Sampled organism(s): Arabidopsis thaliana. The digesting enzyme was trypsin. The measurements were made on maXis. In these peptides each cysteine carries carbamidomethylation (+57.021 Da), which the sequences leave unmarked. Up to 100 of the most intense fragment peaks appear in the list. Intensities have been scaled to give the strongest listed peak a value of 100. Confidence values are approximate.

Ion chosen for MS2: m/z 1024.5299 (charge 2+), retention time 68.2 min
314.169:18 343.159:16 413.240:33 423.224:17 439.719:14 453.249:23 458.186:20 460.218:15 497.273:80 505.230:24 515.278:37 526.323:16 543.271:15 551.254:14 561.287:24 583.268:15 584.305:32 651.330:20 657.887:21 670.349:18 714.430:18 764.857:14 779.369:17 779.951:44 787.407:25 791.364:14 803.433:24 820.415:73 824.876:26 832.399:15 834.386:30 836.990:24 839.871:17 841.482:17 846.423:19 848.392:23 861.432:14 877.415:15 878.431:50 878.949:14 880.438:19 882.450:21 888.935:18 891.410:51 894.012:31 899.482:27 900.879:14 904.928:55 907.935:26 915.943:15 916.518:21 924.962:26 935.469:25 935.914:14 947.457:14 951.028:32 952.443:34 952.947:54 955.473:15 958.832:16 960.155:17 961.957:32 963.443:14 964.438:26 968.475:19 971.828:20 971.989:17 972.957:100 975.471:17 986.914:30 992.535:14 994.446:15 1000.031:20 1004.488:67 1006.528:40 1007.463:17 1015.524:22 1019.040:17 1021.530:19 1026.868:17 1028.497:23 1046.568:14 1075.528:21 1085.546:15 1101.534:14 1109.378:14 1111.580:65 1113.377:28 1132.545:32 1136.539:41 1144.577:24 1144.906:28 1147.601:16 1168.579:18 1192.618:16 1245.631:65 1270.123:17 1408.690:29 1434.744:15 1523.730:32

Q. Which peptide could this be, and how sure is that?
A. ALEVLNYLGALDDEGNLTK
Match confidence: confident, 99%
Next best: none

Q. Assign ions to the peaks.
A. 1004.488: y9 | 1245.631: y12 | 891.410: y8 | 515.278: y5-NH3 | 413.240: b4 | 1132.545: y11 | 1408.690: y13 | 899.482: b8-NH3 | 803.433: b7 | 1015.524: prec-H2O^2 | 1075.528: y10 | 916.518: b8 | 314.169: b3 | 526.323: b5

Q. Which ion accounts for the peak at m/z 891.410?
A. That's y8 at m/z 891.410, in other words the last 8 residues (DDEGNLTK), charge 1+.

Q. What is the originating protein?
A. Probable pre-mRNA-splicing factor ATP-dependent RNA helicase DEAH3 (At2g47250, O22899), residues 470 to 488; number of other genes with the same peptide: 2.

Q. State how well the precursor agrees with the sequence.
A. Error in ppm: -1.0 (calculated m/z 1024.5310).

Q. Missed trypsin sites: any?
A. No site was missed.